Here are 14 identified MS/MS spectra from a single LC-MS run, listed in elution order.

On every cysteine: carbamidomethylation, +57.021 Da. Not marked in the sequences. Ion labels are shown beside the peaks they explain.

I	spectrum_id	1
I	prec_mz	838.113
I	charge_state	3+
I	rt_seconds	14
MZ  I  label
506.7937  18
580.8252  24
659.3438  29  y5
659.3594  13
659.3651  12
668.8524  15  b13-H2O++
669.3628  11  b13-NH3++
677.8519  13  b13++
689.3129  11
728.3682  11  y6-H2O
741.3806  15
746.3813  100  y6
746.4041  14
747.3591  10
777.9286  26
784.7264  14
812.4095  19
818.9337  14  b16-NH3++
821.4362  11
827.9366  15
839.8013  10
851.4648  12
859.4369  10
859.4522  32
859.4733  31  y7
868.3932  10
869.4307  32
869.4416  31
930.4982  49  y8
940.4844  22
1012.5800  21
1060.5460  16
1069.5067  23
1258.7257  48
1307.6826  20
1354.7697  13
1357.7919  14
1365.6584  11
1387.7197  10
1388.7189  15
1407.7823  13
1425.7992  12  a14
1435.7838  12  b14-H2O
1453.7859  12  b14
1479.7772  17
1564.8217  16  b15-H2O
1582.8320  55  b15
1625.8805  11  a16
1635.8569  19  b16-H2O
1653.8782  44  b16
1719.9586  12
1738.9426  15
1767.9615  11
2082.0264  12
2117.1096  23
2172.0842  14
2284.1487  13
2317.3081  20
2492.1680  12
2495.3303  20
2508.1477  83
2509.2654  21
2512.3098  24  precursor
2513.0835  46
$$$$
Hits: {"ELNIILKGDVDGSVEALSDQLQR": 0.90}
Mods: none
Chemical formula: C107H182N30O39
Calculated mass: 2511.3180 Da
Order not fixed by the main ion series: E1-S13, D19-R23
Probable second peptide in the scan: IAFDKPLQVFVVSEAGASVYSASK, 3+, precursor 838.45. Ions: 741.3806: y7 | 812.4095: y8 | 869.4307: y9 | 1012.5800: b9 | 1258.7257: b11 | 1357.7919: b12

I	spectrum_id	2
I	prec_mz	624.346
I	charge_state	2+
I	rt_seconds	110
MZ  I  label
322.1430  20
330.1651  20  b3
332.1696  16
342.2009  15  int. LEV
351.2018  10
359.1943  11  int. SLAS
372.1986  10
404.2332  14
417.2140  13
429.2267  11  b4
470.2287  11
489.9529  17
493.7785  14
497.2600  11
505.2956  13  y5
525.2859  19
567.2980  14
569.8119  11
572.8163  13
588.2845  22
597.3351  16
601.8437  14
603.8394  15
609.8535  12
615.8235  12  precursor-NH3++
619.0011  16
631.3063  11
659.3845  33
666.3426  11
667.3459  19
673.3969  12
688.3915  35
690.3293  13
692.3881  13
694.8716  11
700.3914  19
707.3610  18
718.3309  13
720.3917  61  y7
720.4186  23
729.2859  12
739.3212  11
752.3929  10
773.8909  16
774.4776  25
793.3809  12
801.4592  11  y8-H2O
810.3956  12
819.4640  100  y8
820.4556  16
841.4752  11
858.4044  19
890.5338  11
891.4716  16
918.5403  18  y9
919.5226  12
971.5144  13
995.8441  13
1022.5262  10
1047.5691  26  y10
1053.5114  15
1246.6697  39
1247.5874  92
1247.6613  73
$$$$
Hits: {"SLEVVTNSLASK": 0.90}
Mods: none
Chemical formula: C53H94N14O20
Calculated mass: 1246.6769 Da
Order not fixed by the main ion series: S1-L2, T6-N7, S8-K12

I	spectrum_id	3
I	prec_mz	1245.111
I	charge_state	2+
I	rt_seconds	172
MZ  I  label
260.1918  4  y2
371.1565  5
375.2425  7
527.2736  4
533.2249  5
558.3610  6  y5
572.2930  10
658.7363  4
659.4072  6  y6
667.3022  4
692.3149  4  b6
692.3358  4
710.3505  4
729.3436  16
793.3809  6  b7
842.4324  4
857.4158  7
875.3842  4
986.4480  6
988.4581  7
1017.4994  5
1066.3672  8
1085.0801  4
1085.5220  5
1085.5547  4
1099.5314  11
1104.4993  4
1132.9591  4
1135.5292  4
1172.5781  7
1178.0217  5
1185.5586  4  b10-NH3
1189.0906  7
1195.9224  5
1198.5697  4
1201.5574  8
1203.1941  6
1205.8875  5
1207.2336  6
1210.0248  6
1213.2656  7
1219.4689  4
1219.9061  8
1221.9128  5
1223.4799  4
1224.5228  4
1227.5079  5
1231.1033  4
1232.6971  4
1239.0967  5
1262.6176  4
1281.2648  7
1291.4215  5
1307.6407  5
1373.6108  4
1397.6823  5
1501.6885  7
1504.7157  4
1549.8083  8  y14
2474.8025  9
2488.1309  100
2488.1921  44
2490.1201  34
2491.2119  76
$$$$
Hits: {"SAYLQETFYVGDNNLDTLANIK": 0.90}
Mods: none
Chemical formula: C111H169N27O38
Calculated mass: 2488.2122 Da
Order not fixed by the main ion series: S1-E6, Y9-D16, L18-N20, I21-K22

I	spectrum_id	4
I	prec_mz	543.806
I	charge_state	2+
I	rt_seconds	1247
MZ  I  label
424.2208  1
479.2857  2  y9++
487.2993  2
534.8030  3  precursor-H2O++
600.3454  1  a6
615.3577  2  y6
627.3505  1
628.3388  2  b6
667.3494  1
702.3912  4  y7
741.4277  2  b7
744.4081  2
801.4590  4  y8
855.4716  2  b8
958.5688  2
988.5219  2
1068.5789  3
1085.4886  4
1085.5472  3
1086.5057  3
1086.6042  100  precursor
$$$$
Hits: {"ERVSGVLNGR": 0.90}
Mods: none
Chemical formula: C44H79N17O15
Calculated mass: 1085.5942 Da
Order not fixed by the main ion series: G5-V6, G9-R10

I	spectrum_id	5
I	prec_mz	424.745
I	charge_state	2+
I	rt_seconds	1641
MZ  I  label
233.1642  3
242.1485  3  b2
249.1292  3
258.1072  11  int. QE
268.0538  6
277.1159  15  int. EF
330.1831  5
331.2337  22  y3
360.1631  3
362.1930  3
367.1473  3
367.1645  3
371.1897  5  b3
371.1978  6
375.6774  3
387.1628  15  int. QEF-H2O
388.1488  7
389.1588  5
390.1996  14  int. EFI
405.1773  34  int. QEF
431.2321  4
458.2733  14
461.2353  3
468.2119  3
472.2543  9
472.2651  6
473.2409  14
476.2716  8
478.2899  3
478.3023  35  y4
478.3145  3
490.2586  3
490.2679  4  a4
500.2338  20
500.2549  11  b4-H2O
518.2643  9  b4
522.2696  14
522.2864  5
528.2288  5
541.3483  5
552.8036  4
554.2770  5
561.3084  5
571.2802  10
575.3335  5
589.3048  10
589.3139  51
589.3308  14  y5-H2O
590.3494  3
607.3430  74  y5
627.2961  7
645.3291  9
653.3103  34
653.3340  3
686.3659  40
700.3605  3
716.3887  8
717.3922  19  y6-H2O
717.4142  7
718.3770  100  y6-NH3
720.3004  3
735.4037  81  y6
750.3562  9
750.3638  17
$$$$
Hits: {"IQEFIAK": 0.95}
Mods: none
Chemical formula: C40H65N9O11
Calculated mass: 847.4804 Da
Order not fixed by the main ion series: I5-K7

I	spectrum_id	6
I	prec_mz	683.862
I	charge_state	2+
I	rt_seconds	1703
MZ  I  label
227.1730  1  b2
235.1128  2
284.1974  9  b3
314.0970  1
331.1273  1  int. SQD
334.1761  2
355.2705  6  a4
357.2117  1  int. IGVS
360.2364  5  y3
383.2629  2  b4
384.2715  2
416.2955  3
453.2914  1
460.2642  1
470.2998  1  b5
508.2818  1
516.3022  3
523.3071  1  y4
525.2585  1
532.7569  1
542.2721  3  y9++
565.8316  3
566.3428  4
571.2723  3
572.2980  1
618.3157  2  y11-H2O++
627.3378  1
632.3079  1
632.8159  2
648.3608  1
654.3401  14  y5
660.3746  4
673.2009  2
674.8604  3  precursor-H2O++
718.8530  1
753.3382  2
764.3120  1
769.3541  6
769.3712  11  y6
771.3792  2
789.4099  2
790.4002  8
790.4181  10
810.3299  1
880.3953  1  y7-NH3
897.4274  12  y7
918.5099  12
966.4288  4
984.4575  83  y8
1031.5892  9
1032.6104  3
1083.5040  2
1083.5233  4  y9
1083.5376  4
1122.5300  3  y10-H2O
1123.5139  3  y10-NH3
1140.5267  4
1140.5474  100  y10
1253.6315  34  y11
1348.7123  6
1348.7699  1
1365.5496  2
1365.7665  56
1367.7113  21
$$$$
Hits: {"IIGVSQDMYGKR": 0.99}
Mods: none
Chemical formula: C59H99N17O18S
Calculated mass: 1365.7075 Da
Order not fixed by the main ion series: G10-R12

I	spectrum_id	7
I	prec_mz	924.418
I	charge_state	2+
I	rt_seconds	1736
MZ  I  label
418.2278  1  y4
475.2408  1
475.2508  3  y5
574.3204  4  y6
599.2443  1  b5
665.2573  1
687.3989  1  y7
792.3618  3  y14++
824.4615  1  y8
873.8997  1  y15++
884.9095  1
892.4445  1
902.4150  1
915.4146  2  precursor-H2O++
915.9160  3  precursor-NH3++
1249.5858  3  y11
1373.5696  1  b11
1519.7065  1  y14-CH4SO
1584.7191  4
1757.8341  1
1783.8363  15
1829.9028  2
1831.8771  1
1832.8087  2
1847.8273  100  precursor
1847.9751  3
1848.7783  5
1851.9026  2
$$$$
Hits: {"TYGNYM[Oxidation]YDHIVGPSSK": 0.90}
Mods: oxidation on M6
Chemical formula: C82H118N20O27S
Calculated mass: 1846.8196 Da
Order not fixed by the main ion series: G3-Y5, M6-D8, P13-K16

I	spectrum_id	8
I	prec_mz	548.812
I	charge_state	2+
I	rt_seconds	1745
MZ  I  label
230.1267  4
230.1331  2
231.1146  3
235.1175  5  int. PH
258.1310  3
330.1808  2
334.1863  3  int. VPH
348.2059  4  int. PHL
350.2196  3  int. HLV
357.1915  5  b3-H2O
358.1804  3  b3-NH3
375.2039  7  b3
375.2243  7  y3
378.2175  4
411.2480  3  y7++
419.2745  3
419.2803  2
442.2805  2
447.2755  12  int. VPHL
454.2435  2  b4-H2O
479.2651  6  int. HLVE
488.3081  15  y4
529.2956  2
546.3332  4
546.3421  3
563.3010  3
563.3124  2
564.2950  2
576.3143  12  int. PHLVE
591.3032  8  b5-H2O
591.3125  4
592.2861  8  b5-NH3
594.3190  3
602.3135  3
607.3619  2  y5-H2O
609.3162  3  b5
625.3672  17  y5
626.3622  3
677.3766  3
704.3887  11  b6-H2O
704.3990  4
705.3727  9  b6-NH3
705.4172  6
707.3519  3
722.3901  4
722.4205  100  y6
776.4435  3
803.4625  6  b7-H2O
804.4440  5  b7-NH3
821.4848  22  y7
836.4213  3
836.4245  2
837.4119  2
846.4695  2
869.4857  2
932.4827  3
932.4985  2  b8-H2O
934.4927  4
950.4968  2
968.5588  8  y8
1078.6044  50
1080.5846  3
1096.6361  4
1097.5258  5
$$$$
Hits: {"QFVPHLVEK": 0.99}
Mods: none
Chemical formula: C52H81N13O13
Calculated mass: 1095.6077 Da
Order not fixed by the main ion series: V7-K9

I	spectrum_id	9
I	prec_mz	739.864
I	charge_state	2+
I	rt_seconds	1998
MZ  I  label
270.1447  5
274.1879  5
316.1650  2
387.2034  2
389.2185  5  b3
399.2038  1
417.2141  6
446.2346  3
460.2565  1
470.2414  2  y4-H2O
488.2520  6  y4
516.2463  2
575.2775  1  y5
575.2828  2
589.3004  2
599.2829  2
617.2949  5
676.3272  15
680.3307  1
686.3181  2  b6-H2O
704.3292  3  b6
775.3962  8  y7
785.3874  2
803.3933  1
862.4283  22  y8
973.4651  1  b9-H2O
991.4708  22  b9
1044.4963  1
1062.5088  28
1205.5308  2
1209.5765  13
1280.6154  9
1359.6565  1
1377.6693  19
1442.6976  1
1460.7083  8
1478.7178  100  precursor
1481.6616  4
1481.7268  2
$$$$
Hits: {"M[Oxidation]LKNNSSLSPSER": 0.90}
Mods: oxidation on M1
Chemical formula: C59H103N19O23S
Calculated mass: 1477.7195 Da
Order not fixed by the main ion series: M1-K3, S7-L8, P10-R13

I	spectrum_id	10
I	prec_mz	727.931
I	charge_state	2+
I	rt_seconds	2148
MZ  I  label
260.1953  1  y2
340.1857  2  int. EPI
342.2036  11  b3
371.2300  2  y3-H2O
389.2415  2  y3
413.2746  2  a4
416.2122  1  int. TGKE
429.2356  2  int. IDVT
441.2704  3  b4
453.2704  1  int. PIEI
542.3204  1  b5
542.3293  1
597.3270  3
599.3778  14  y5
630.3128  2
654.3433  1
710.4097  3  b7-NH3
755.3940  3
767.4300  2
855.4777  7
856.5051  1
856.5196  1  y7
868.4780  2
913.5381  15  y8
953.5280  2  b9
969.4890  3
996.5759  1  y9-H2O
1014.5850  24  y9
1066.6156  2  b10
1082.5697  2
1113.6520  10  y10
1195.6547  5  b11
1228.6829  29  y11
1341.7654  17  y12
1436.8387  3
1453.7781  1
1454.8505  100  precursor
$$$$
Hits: {"IIDVTGKEPIEIK": 0.99}
Mods: none
Chemical formula: C66H115N15O21
Calculated mass: 1453.8392 Da
Order not fixed by the main ion series: K7-E8, I12-K13

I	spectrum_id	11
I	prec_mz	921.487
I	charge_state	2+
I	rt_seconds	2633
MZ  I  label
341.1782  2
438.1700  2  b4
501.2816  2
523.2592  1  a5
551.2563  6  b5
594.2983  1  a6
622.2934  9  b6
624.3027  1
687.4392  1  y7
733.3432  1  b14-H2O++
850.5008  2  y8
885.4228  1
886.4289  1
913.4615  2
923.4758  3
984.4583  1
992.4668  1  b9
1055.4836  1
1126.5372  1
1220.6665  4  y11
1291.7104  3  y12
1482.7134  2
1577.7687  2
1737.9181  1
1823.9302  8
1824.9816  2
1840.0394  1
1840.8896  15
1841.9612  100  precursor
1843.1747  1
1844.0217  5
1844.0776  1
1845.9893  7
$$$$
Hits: {"HADNIAPCIYGGITLVK": 0.90}
Mods: only the fixed ones
Chemical formula: C82H132N22O24S
Calculated mass: 1840.9506 Da
Order not fixed by the main ion series: H1-N4, P7-I9, G11-K17

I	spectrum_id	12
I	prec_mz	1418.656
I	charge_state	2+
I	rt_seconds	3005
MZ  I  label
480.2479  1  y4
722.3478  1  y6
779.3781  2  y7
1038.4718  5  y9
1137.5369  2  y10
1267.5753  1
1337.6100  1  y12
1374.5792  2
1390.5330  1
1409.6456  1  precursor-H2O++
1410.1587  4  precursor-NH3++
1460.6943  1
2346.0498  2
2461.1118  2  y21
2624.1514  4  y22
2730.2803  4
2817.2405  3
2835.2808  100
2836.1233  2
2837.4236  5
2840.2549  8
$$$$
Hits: {"VIYNPSYEELYQAEVCVGNQGFEK": 0.90}
Mods: only the fixed ones
Chemical formula: C127H186N30O42S
Calculated mass: 2835.3062 Da
Order not fixed by the main ion series: V1-I2, N4-Q12, A13-E14, C16-V17, N19-Q20, G21-K24

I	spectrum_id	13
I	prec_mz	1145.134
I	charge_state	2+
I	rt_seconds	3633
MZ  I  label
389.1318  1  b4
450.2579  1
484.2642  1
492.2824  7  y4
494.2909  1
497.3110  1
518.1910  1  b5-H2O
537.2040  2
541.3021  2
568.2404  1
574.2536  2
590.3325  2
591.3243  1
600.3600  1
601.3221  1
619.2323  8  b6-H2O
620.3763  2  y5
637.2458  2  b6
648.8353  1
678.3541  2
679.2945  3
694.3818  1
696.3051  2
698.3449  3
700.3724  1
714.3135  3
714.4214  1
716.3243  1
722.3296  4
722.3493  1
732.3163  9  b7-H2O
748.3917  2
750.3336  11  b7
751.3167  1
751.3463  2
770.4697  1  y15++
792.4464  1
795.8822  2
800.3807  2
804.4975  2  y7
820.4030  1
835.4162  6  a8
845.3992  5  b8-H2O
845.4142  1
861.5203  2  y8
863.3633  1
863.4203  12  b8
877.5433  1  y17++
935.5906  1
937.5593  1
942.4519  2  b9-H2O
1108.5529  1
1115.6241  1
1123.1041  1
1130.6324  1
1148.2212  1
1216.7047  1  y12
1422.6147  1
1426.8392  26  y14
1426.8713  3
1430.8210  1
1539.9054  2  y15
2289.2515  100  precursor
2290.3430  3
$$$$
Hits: {"SADDFTLIPIINAGGALKPFTK": 0.90}
Mods: none
Chemical formula: C106H169N25O31
Calculated mass: 2288.2416 Da
Order not fixed by the main ion series: S1-D4, P9-I10, I11-G14, A16-L17, P19-K22

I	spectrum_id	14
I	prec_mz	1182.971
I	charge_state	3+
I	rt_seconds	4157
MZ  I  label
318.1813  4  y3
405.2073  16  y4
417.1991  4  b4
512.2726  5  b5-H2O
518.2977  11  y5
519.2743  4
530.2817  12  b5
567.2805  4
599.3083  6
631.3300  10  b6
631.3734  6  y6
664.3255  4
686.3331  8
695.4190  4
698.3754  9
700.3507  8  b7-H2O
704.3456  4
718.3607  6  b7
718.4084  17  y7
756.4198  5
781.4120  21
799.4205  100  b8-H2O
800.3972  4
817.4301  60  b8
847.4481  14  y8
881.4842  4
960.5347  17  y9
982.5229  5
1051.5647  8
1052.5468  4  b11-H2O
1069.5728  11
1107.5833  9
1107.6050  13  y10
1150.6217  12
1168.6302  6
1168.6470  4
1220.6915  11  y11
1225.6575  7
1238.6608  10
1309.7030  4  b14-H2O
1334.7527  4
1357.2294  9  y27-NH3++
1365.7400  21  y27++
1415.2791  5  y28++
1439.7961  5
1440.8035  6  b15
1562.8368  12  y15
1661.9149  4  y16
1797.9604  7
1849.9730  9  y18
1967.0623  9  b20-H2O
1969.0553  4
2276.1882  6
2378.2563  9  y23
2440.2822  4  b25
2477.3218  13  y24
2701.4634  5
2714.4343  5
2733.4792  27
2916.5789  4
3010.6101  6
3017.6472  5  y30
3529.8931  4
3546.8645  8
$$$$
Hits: {"SLSEITSVPGVVTGLAWTSVGGDILFIESILSNGK": 0.99}
Mods: none
Chemical formula: C160H260N38O52
Calculated mass: 3545.8869 Da
Order not fixed by the main ion series: S1-E4, P9-V11, T13-L15, A16-W17, T18-S19, G21-I24, N33-K35

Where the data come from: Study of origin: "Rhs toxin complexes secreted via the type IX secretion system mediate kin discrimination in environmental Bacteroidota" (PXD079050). The sample comes from Chryseobacterium nematophagum. The digestion used trypsin. The measurements were made on timsTOF HT.